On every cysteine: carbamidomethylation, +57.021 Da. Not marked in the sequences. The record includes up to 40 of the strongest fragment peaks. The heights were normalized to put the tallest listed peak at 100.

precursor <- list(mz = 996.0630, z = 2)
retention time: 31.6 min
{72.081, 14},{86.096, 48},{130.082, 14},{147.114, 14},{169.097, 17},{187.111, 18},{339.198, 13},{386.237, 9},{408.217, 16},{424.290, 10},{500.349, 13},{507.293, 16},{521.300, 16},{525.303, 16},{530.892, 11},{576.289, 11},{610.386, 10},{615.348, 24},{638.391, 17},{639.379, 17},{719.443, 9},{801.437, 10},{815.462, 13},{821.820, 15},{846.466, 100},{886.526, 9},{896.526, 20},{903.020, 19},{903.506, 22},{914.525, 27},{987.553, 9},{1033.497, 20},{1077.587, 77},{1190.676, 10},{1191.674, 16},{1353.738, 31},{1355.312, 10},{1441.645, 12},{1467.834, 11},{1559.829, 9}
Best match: VSLPAGIYIPSFGALTGSLK (prob. 90%)
Mods: none
Elemental formula: C94H151N21O26
Precursor mass error: -1.2 ppm
Matched intensity: 64%
Precursor neutral mass: 1990.111 Da
Order not shown by the fragments: V1-S2, P4-G6, P10-L19
Matched peaks: y1 +K = 147.114, y11 = 1077.587, y12 +I = 1190.676, y13 +Y = 1353.738, y17++ = 846.466, y18++ +L = 903.020, b2 +VS = 187.111, b6 = 525.303, b7 +I = 638.391, b8 +Y = 801.437, b9 +I = 914.525, y4-H2O = 386.237, b2-H2O = 169.097, b6-H2O = 507.293, b9-H2O = 896.526, precursor-NH3++ = 987.553, PAGIYI internal = 615.348, Imm-V = 72.081, Imm-L/I = 86.096

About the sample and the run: The protein sample was treated with trypsin for digestion. Fragmentation mode: CID.